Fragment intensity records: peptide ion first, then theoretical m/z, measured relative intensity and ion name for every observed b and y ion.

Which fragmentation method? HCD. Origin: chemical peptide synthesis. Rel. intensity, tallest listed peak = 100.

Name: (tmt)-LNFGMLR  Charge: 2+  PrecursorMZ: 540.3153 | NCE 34
175.119(100) "y_1"
288.203(5) "y_2"
343.254(23) "b_1"
457.297(19) "b_2"
476.265(10) "y_4"
604.366(10) "b_3"
623.333(10) "y_5"
661.387(63) "b_4"
737.376(36) "y_6"
792.428(100) "b_5"
905.512(37) "b_6"

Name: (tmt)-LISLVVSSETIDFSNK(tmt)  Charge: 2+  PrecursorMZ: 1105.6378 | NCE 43
343.254(100) "b_1"
376.276(26) "y_1"
456.338(49) "b_2"
490.319(15) "y_2"
543.370(77) "b_3"
577.351(18) "y_3"
656.454(46) "b_4"
724.419(23) "y_4"
755.523(31) "b_5"
839.446(10) "y_5"
854.591(9) "b_6"
941.623(3) "b_7"
952.530(3) "y_6"
1053.578(3) "y_7"
1157.698(1) "b_9"
1269.652(1) "y_9"
1356.684(2) "y_10"
1455.753(1) "y_11"

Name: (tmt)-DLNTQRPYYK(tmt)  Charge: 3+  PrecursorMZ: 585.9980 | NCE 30
270.173(1) "y_2++"
345.197(21) "b_1"
376.276(21) "y_1"
400.231(20) "y_4++"
458.281(5) "b_2"
478.282(5) "y_5++"
479.269(100) "b_6++"
539.339(16) "y_2"
542.311(4) "y_6++"
572.324(18) "b_3"
592.835(2) "y_7++"
609.327(2) "b_8++"
649.856(5) "y_8++"
673.372(8) "b_4"
690.859(5) "b_9++"
702.402(3) "y_3"
706.398(25) "y_9++"
799.455(66) "y_4"
801.430(55) "b_5"

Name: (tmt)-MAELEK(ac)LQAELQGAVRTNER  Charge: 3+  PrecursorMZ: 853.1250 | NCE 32
175.119(95) "y_1"
361.211(57) "b_1"
418.204(17) "y_3"
432.248(25) "b_2"
487.265(76) "b_6++"
515.773(26) "y_9++"
519.252(29) "y_4"
543.807(41) "b_7++"
561.290(39) "b_3"
572.315(100) "y_10++"
643.355(31) "b_9++"
674.374(17) "b_4"
803.417(64) "b_5"
877.979(58) "y_15++"
942.500(43) "y_16++"
973.523(71) "b_6"
999.042(37) "y_17++"
1063.564(34) "y_18++"
1086.607(33) "b_7"
1099.082(58) "y_19++"
1127.607(33) "b_18++"
1192.128(74) "b_19++"

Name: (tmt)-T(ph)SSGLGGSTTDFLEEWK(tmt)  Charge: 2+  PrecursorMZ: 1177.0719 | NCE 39
376.276(100) "y_1"
411.184(20) "b_1"
562.355(67) "y_2"
642.270(7) "b_4"
691.398(35) "y_3"
820.440(27) "y_4"
933.524(15) "y_5"
1080.593(29) "y_6"
1195.620(12) "y_7"
1296.667(7) "y_8"
1397.715(7) "y_9"
1484.747(9) "y_10"

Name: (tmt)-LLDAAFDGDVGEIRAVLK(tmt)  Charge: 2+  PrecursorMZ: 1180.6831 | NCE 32
343.254(35) "b_1"
376.276(44) "y_1"
456.338(26) "b_2"
489.360(10) "y_2"
571.365(95) "b_3"
588.428(3) "y_3"
607.395(36) "y_9++"
642.402(23) "b_4"
659.465(5) "y_4"
693.419(73) "y_11++"
713.440(29) "b_5"
750.933(3) "y_12++"
815.566(6) "y_5"
824.467(5) "y_13++"
851.454(7) "b_14++"
860.508(22) "b_6"
895.504(86) "y_15++"
928.651(32) "y_6"
936.507(7) "b_16++"
953.018(8) "y_16++"
975.535(100) "b_7"
993.049(16) "b_17++"
1009.560(14) "y_17++"
1032.556(9) "b_8"
1147.583(75) "b_9"
1213.783(82) "y_9"
1246.652(10) "b_10"
1385.831(82) "y_11"
1432.716(12) "b_12"
1500.858(11) "y_12"
1647.927(12) "y_13"
1718.964(12) "y_14"
1790.001(26) "y_15"
1905.028(4) "y_16"